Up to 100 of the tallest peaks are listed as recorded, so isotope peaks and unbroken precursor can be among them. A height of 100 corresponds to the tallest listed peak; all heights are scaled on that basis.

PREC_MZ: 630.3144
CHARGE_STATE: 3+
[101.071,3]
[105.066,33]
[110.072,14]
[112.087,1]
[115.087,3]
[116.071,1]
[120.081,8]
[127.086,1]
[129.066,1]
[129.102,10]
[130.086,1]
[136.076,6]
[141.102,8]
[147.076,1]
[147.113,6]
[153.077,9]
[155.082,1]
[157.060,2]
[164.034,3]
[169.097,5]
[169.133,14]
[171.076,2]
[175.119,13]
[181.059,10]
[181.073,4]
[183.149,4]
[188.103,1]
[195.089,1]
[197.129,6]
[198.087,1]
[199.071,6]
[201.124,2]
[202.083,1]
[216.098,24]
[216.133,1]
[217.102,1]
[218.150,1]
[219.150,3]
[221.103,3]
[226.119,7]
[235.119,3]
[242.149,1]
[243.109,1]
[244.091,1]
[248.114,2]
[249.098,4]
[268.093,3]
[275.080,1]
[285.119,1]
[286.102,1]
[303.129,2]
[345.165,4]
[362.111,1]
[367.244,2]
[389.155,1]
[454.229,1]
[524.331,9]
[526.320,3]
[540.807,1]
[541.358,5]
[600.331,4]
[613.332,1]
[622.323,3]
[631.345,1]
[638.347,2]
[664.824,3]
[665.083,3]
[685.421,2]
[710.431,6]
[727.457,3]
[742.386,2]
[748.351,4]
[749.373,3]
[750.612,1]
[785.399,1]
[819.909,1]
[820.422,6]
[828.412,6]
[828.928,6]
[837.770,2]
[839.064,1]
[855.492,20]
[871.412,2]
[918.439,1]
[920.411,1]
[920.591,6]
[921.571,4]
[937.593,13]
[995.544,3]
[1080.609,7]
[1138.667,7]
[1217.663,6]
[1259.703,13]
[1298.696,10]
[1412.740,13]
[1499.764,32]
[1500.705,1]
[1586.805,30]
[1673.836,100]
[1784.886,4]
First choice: SQSSSNC[+57.0215]SNPISVPLRR
Match probability: 0.99
Not ruled out: none in contention
Molecular formula: C75H129N27O28S; Monoisotopic mass: 1887.9221 Da; Error: -0.4 ppm; Backbone bonds with an ion: 11 of 16; Protein match: Insulin receptor substrate 1 (IRS1, P35568); Species: Homo sapiens; Measured neutral mass: 1887.921 Da
Peak labels: [(101.071, "imm. Q"), (112.087, "imm. R-NH3"), (169.133, "int. VP-CO"), (175.119, "y1"), (188.103, "a2"), (197.129, "int. VP"), (198.087, "b2-H2O"), (199.071, "b2-NH3"), (201.124, "int. IS"), (202.083, "int. SN"), (216.098, "b2"), (217.102, "b2 M+1"), (275.080, "int. NC[+57.0215]"), (285.119, "b3-H2O"), (286.102, "b3-NH3"), (303.129, "b3"), (362.111, "int. SNC[+57.0215]"), (367.244, "int. PLR"), (524.331, "y4-NH3"), (526.320, "y9++"), (541.358, "y4"), (710.431, "y6-NH3"), (727.457, "y6"), (785.399, "y14-NH3++"), (828.412, "y15-H2O++"), (937.593, "y8"), (1138.667, "y10"), (1298.696, "y11"), (1412.740, "y12"), (1499.764, "y13"), (1586.805, "y14"), (1673.836, "y15")]

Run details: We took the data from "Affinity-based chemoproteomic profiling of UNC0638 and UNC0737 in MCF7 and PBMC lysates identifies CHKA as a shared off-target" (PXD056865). Source species: Homo sapiens. Conditions of this sample: strain: MCF7; material: whole cell lysate; extract: affinity pull-down on immobilised UNC0965 (biotinylated UNC0638). Proteins were subjected to digestion with trypsin. Acquisition was done on Q Exactive. Note that fragments of known charge are reported as if singly charged.